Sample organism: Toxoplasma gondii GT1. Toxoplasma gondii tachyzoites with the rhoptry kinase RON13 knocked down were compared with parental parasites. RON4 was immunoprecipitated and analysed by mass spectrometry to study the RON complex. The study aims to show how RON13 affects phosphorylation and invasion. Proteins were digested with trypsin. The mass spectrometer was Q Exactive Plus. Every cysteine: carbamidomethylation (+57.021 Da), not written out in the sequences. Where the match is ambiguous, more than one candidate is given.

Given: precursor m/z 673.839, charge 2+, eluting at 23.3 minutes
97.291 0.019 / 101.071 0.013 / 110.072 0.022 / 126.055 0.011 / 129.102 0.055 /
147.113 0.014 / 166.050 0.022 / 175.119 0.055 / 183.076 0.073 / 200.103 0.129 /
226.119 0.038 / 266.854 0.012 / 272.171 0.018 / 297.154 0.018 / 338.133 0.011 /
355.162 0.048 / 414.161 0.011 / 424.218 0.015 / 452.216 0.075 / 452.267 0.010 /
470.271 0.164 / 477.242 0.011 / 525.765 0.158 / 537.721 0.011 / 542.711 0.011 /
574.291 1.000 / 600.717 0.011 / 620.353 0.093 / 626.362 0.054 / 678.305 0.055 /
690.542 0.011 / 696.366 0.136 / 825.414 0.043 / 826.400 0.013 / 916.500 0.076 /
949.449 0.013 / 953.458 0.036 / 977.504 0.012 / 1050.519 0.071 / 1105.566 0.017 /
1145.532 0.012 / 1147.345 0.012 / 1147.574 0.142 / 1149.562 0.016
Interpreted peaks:
  175.119 y1 +R
  470.271 y4 +PPT
  696.366 y6 +PE
  825.414 y7 +E
  953.458 y8 +Q
  477.242 y8^2
  1050.519 y9 +P
  525.765 y9^2
  1147.574 y10 +P
  574.291 y10^2
  200.103 b2 +AQ
  297.154 b3 +P
  183.076 b2-NH3
  226.119 int QP
  355.162 int PQE
  452.216 int PPQE
  678.305 int PPQEPE
  101.071 imm(Q)
Putative IDs:
* AQPPQEPEPPTR (high, 99%)
Modified residues: none | Molecular formula: C58H91N17O20 | Matched intensity: 80% | Residues the ladder does not order: A1-Q2, P7-E8, P9-T11